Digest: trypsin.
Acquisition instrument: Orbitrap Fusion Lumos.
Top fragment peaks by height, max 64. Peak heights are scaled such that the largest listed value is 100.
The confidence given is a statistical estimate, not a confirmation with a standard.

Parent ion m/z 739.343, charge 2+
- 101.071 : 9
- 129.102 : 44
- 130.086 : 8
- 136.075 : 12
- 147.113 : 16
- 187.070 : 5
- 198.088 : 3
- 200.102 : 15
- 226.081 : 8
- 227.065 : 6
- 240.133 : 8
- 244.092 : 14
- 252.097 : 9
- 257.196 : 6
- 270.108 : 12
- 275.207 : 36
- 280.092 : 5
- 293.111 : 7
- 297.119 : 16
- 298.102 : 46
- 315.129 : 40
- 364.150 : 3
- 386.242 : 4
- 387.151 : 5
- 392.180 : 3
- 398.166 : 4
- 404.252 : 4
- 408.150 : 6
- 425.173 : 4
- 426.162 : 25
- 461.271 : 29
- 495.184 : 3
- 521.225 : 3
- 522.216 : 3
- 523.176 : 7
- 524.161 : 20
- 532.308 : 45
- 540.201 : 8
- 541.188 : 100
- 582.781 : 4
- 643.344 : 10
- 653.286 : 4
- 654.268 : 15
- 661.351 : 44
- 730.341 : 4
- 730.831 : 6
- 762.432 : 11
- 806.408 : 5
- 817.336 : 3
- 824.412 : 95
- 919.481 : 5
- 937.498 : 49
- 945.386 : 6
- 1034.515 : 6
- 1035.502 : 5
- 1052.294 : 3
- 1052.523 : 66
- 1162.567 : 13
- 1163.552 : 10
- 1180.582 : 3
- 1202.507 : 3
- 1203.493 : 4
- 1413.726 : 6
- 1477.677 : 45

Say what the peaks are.
immonium Q	101.071
y1-H2O+	129.102
y1-NH3+	130.086
immonium Y	136.075
y1+	147.113
int. DA	187.070
int. AQ	200.102
b2+	227.065
int. QD	244.092
y2-H2O+	257.196
a3+	270.108
y2+	275.207
b3-H2O+	280.092
int. YE	293.111
b3+	298.102
int. DAQ	315.129
int. YEA	364.150
y3-H2O+	386.242
int. EAGE	387.151
int. DLY	392.180
a4+	398.166
y3+	404.252
b4-H2O+	408.150
b4+	426.162
y4+	461.271
int. DLYE	521.225
b5-H2O+	523.176
b5-NH3+	524.161
y5+	532.308
b5+	541.188
y6-H2O+	643.344
b6+	654.268
y6+	661.351
prec-H2O++	730.341
prec-NH3++	730.831
y7-H2O+	806.408
b7+	817.336
y7+	824.412
y8-H2O+	919.481
y8+	937.498
y9-H2O+	1034.515
y9-NH3+	1035.502
y9+	1052.523
y10-H2O+	1162.567
y10-NH3+	1163.552
y10+	1180.582
prec+	1477.677

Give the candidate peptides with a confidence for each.
[-17.0265]-QDAQDLYEAGEKK
Confidence: high, 99%
Runners-up: none